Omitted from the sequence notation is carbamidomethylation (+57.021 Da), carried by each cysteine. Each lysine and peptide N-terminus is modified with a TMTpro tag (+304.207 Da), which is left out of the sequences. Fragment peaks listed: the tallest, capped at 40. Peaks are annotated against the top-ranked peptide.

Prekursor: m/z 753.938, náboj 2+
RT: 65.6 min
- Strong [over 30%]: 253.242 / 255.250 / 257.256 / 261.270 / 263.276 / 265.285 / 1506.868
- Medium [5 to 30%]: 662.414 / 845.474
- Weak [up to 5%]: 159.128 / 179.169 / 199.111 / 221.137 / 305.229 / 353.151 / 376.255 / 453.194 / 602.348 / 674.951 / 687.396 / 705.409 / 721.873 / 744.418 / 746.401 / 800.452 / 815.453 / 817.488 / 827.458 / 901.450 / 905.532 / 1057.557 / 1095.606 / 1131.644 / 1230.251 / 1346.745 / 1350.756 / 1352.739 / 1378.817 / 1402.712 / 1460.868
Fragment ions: 376.255 b1; 602.348 b3; 662.414 y3; 746.401 b5; 827.458 b6-H2O; 845.474 b6; 905.532 y6; 1131.644 y8
Matches: {"APEGSVPNK": 0.40}

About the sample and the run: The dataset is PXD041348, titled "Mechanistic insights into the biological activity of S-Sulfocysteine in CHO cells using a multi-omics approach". The specimen is from Cricetulus griseus. Sample details: run type: fraction series; strain: CHO-K1 GS; material: cells; extract: tryptic peptides, high pH reversed-phase fraction; fraction: fraction 3. The digesting enzyme was trypsin. The spectra were recorded on timsTOF Pro.